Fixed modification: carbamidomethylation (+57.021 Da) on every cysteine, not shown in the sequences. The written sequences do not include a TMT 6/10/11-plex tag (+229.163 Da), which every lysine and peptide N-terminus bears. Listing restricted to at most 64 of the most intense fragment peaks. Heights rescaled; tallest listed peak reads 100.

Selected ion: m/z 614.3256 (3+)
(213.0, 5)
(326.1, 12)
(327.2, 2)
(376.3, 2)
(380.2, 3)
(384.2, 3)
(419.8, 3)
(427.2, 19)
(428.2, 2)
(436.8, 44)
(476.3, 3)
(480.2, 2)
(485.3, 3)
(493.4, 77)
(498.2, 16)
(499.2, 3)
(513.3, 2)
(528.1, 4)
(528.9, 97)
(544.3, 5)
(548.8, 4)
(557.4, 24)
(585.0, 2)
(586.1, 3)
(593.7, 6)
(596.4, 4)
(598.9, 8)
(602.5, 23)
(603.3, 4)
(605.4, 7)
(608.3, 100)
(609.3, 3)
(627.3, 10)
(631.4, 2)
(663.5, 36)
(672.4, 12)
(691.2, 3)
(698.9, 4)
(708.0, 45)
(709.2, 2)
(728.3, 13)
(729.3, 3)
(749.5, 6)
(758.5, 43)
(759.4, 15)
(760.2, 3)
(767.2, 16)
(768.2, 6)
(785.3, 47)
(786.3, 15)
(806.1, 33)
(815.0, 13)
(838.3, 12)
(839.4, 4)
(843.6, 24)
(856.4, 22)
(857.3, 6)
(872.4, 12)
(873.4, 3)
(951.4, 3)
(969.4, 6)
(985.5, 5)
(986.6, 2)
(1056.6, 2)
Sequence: DQASQLLAGTEATLGH (99%)
Calculated mass: 1839.9529 Da
Explained intensity: 75%
Measured neutral mass: 1839.955 Da
Peptide ends: one end was not made by the enzyme
Annotation:
(213.0, 5) (y2)
(326.1, 12) (y3)
(327.2, 2) (?)
(376.3, 2) (?)
(380.2, 3) (?)
(384.2, 3) (?)
(419.8, 3) (?)
(427.2, 19) (y4)
(428.2, 2) (y4 isotope)
(436.8, 44) (b6++)
(476.3, 3) (?)
(480.2, 2) (y5-H2O)
(485.3, 3) (y10++)
(493.4, 77) (b7++)
(498.2, 16) (y5)
(499.2, 3) (y5 isotope)
(513.3, 2) (?)
(528.1, 4) (?)
(528.9, 97) (b8++)
(544.3, 5) (b3)
(548.8, 4) (?)
(557.4, 24) (b9++)
(585.0, 2) (?)
(586.1, 3) (?)
(593.7, 6) (?)
(596.4, 4) (?)
(598.9, 8) (b10-H2O++)
(602.5, 23) (?)
(603.3, 4) (?)
(605.4, 7) (?)
(608.3, 100) (?)
(609.3, 3) (?)
(627.3, 10) (y6)
(631.4, 2) (b4)
(663.5, 36) (b11-H2O++)
(672.4, 12) (b11++)
(691.2, 3) (?)
(698.9, 4) (b12-H2O++)
(708.0, 45) (b12++)
(709.2, 2) (?)
(728.3, 13) (y7)
(729.3, 3) (y7 isotope)
(749.5, 6) (?)
(758.5, 43) (b13++)
(759.4, 15) (?)
(760.2, 3) (?)
(767.2, 16) (?)
(768.2, 6) (?)
(785.3, 47) (y8)
(786.3, 15) (y8 isotope)
(806.1, 33) (b14-H2O++)
(815.0, 13) (b14++)
(838.3, 12) (y9-H2O)
(839.4, 4) (y9-H2O isotope)
(843.6, 24) (b15++)
(856.4, 22) (y9)
(857.3, 6) (y9 isotope)
(872.4, 12) (b6)
(873.4, 3) (b6 isotope)
(951.4, 3) (?)
(969.4, 6) (y10)
(985.5, 5) (b7)
(986.6, 2) (b7 isotope)
(1056.6, 2) (b8)

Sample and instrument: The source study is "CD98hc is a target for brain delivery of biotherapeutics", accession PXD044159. Taxonomy: Homo sapiens. Cleavage enzyme: trypsin. Instrument: Orbitrap Fusion, CID. Fragments were measured at unit resolution, so match them within 0.5 m/z.